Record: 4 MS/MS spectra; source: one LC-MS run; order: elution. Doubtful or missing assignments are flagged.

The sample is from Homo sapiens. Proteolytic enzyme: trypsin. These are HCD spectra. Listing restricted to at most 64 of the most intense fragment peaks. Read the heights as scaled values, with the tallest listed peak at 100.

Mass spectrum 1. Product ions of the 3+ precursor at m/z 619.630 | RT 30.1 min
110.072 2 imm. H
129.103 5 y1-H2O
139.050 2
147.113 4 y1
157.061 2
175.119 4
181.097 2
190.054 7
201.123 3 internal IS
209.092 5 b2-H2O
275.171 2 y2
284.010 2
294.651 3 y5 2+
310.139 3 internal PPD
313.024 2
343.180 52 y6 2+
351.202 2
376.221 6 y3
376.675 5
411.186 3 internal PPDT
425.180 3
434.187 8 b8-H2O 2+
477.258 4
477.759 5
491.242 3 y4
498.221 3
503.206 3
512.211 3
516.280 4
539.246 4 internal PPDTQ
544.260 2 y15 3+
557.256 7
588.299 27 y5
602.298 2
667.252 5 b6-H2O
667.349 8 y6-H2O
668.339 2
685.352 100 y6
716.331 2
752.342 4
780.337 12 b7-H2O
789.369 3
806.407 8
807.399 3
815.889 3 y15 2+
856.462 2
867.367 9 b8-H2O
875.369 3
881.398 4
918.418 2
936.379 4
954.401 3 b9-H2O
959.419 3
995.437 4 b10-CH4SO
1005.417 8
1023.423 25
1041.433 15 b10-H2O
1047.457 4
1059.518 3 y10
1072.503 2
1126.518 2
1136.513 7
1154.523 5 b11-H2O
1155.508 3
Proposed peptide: EPSSM(ox)HISSSLPPDTQK - 99%
Source protein: E3 ubiquitin-protein ligase HUWE1 (HUWE1, Q7Z6Z7) | Position in protein: 3938-3954

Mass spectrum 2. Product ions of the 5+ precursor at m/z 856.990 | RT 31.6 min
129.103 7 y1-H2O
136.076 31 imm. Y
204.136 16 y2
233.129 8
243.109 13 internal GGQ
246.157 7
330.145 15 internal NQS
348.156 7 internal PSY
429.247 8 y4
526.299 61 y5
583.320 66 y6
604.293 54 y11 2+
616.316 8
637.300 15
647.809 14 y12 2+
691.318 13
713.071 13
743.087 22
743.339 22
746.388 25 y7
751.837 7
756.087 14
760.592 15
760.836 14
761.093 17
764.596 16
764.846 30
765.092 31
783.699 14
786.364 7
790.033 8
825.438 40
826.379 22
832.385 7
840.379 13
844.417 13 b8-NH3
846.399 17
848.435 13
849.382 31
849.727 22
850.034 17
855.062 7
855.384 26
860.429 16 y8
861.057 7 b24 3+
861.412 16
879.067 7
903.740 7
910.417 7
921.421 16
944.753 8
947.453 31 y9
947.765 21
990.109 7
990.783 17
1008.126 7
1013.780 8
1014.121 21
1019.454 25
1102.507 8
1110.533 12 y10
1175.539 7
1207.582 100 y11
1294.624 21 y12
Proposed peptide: QPHGGQQKPSYGSGYQSHQGQQQSYNQSPYSNYGPPQGK as its M+1 isotope - 75%; or something unlisted - 25%

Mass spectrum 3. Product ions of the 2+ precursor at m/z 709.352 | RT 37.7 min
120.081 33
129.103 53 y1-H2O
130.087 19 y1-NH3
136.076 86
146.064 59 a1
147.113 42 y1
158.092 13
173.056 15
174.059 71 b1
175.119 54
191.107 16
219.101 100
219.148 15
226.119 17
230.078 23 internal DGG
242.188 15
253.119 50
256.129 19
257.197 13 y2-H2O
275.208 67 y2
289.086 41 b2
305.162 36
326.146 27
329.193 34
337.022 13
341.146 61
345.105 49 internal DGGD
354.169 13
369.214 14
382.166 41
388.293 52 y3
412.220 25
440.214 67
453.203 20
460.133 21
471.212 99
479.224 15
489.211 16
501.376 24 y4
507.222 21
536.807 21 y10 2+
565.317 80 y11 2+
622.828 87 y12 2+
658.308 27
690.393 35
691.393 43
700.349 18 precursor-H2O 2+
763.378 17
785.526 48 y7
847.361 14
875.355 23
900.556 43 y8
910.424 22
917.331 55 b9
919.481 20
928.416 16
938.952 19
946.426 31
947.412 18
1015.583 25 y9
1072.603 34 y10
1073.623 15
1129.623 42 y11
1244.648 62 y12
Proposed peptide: (ac)-MDGGDDGNLIIKK - 99%
Source protein: PSME3-interacting protein (PSME3IP1, Q9GZU8) | Position in protein: 1-13

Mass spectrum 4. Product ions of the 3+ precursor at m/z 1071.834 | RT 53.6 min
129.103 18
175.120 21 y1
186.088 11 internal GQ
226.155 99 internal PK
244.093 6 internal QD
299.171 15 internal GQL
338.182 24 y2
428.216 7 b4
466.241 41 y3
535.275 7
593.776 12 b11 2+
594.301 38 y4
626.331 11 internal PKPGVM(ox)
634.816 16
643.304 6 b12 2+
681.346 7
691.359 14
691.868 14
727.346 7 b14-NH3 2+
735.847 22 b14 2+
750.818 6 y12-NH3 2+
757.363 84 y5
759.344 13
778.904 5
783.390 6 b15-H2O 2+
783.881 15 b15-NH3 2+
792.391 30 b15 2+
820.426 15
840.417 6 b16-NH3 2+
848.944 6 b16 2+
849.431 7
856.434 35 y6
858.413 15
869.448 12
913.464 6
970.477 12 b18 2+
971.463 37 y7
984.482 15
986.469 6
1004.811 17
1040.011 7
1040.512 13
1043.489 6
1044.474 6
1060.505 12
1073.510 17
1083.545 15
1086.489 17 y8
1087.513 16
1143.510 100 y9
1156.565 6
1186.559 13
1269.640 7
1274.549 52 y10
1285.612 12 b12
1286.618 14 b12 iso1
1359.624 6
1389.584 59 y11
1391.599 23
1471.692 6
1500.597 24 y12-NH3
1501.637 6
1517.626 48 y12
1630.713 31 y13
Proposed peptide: SDPKPGVM(ox)TQEVGQLLQDMGDDVYQQYR - 99%
Source protein: E3 ubiquitin-protein ligase HUWE1 (HUWE1, Q7Z6Z7) | Position in protein: 1965-1992